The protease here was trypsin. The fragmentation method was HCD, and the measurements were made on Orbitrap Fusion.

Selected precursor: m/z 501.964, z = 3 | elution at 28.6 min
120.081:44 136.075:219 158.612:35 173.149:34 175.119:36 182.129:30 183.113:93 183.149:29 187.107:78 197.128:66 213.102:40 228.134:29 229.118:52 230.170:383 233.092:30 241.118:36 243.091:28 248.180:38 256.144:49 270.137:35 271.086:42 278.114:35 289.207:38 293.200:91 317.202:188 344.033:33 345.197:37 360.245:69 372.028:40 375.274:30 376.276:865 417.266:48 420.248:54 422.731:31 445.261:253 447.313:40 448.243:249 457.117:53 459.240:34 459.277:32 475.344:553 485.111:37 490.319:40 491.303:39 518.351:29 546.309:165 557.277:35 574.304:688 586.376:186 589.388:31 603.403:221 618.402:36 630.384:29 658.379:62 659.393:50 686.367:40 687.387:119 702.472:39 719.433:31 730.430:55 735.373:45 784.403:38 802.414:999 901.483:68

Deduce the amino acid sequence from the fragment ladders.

Since the precursor at m/z 501.964 has charge 3+, its neutral mass is 1502.870 Da.

y ions read from the C-terminal end; the starting point is water plus a proton (19.018):
y1 376.276: +357.258 = K(+229.16)
y2 475.344: +99.068 = V
y3 603.403: +128.059 = Q
y4 702.472: +99.069 = V
Last y ion to whole peptide (MH+): 801.41 = a gap that this step does not resolve

The b-ion series, read from the N-terminus, with a start of 1.007 (one proton):
b1 317.202: +316.195 = S with the terminal +229.16
b2 445.261: +128.059 = Q
b3 574.304: +129.043 = E
b4 687.387: +113.083 = L/I
b5 802.414: +115.027 = D
b6 901.483: +99.069 = V
Going from the last b ion to the whole peptide (MH+ minus water): 584.38 = a gap that this step does not resolve

[+229.1629]-SQELDVQVK[+229.1629] is the matched peptide, and its calculated mass is 1502.871 Da. Caveat: nothing in these steps tells L from I.

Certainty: 0.99
Fragment matches: {"internal VQ": 228.134, "internal LD": 229.118, "intact tag": 230.170, "a1": 289.207, "b1": 317.202, "y1": 376.276, "a2": 417.266, "b2": 445.261, "y2": 475.344, "a3": 546.309, "b3-NH3": 557.277, "b3": 574.304, "y3-NH3": 586.376, "y3": 603.403, "a4": 659.393, "b4": 687.387, "y4": 702.472, "b5-H2O": 784.403, "b5": 802.414, "b6": 901.483}